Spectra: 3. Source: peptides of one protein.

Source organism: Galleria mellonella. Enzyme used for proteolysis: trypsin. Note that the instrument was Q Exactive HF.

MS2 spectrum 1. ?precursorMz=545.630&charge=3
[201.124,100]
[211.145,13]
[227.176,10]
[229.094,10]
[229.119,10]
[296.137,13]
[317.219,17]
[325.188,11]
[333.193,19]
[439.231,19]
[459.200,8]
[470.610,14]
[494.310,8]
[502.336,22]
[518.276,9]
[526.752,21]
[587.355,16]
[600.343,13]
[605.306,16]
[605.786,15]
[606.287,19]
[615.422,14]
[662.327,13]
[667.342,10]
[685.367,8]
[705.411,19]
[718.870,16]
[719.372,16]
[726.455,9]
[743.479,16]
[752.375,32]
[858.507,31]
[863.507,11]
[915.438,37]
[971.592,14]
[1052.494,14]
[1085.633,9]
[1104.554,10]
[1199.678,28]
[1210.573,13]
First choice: VVLLSAHYFSGQWK
ID confidence: confident
Other candidates: n/a
Annotation: internal SAH at 296.137, y(2) at 333.193, internal SAHY at 459.200, y(4) at 518.276, y(8)(2+) at 526.752, y(5) at 605.306, y(10)(2+) at 605.786, y(10)(2+) isotope at 606.287, y(11)(2+) at 662.327, y(12)(2+) at 718.870, y(12)(2+) isotope at 719.372, y(6) at 752.375, y(7) at 915.438, y(8) at 1052.494, y(10) at 1210.573

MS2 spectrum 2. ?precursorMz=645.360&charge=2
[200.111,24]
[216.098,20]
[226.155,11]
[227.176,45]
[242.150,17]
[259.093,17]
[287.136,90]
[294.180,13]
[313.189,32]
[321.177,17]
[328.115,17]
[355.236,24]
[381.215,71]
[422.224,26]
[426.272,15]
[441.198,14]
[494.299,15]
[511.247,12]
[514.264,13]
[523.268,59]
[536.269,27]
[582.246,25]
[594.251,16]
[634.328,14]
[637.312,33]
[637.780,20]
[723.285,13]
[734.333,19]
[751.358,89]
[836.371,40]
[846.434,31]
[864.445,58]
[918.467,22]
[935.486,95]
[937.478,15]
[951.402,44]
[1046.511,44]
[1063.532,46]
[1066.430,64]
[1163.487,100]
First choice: LLQALNTNTSSK
ID confidence: confident
Other candidates: n/a
Annotation: internal NT at 216.098, b(2) at 227.176, internal LQ at 242.150, internal LQA at 313.189, y(3) at 321.177, b(3) at 355.236, y(4) at 422.224, b(4) at 426.272, y(10)-H2O(2+) at 523.268, y(5) at 536.269, y(6) at 637.312, y(7)-NH3 at 734.333, y(7) at 751.358, y(8)-H2O at 846.434, y(8) at 864.445, y(9)-NH3 at 918.467, y(9) at 935.486, y(10)-NH3 at 1046.511, y(10) at 1063.532

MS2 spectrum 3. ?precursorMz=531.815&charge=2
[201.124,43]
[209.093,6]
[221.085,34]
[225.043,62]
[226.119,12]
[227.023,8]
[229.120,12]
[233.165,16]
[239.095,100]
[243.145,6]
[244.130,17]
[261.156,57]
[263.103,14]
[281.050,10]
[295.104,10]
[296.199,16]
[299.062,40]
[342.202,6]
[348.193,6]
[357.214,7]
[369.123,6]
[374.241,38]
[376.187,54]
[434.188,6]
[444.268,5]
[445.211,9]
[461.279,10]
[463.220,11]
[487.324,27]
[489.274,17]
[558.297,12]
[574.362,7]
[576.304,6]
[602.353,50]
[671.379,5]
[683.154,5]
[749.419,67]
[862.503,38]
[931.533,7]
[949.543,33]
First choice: LSLFDLLNK
ID confidence: confident
Other candidates: n/a
Annotation: b(2) at 201.124, internal DL at 229.120, y(2)-H2O at 243.145, y(2)-NH3 at 244.130, y(2) at 261.156, internal FD at 263.103, b(3)-H2O at 296.199, internal DLL at 342.202, internal SLF at 348.193, y(3)-NH3 at 357.214, y(3) at 374.241, internal LFD at 376.187, b(4) at 461.279, internal SLFD at 463.220, y(4) at 487.324, internal LFDL at 489.274, b(5)-H2O at 558.297, b(5) at 576.304, y(5) at 602.353, b(6)-H2O at 671.379, y(6) at 749.419, y(7) at 862.503, y(8)-H2O at 931.533, y(8) at 949.543

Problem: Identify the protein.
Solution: Serpin B8-like (LOC113512298, A0A6J1WET7).

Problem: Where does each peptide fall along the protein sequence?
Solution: LLQALNTNTSSK (112-123), VVLLSAHYFSGQWK (195-208), LSLFDLLNK (274-282).

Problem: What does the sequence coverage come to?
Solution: The peptides cover 35 of the 442 residues, i.e. 8%.